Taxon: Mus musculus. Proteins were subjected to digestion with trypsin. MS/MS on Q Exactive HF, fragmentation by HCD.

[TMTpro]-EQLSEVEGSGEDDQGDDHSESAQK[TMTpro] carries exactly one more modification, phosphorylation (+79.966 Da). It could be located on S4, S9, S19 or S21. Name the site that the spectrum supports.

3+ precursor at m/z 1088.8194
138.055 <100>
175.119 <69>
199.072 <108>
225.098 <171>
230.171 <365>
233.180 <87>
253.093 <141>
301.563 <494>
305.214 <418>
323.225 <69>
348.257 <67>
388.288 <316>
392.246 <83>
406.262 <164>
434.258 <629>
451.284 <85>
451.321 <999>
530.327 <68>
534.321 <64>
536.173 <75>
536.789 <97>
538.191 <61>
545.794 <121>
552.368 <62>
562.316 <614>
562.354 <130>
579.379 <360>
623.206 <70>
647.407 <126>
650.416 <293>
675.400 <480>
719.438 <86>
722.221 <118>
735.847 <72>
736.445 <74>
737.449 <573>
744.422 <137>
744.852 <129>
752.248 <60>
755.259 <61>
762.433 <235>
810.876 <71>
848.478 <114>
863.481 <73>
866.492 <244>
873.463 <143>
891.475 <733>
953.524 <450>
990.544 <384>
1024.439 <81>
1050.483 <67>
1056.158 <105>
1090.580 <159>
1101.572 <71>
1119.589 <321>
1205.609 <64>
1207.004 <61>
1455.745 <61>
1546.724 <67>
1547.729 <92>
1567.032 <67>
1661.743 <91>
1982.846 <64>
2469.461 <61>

The ion evidence from b5 at 891.475, b6 at 990.544 and b7 at 1119.589 matches a modified S9 and not a modification on S4. Fits S9, not S19: y7++ at 545.794, y6 at 953.524 and y7 at 1090.580. The fragment evidence, y4 at 737.449, y5 at 866.492 and y6 at 953.524, agrees with S9 but not with S21. The modified residue is S9: [TMTpro]-EQLSEVEGS[Phospho]GEDDQGDDHSESAQK[TMTpro].

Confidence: very strong, 99%
Peak annotations:
- 451.32: y1
- 579.38: y2
- 650.42: y3
- 737.45: y4
- 866.49: y5
- 953.52: y6
- 1090.58: y7
- 545.79: y7++
- 1205.61: y8
- 810.88: y12++
- 434.26: b1
- 562.32: b2
- 675.40: b3
- 762.43: b4
- 891.48: b5
- 990.54: b6
- 1119.59: b7
- 562.35: y2-NH3
- 719.44: y4-H2O
- 848.48: y5-H2O
- 536.79: y7-H2O++
- 744.85: y11-NH3++
- 1024.44: y17-H3PO4++
- 744.42: b4-H2O
- 873.46: b5-H2O
- 1101.57: b7-H2O
- 1546.72: b12-H3PO4
- 1661.74: b13-H3PO4
- 406.26: a1
- 534.32: a2
- 647.41: a3
- 863.48: a5
- 1056.16: precursor-H3PO4+++
- 225.10: internal HS
- 253.09: internal DH
- 305.21: tag ion
- 1547.73: b12-H3PO4 isotope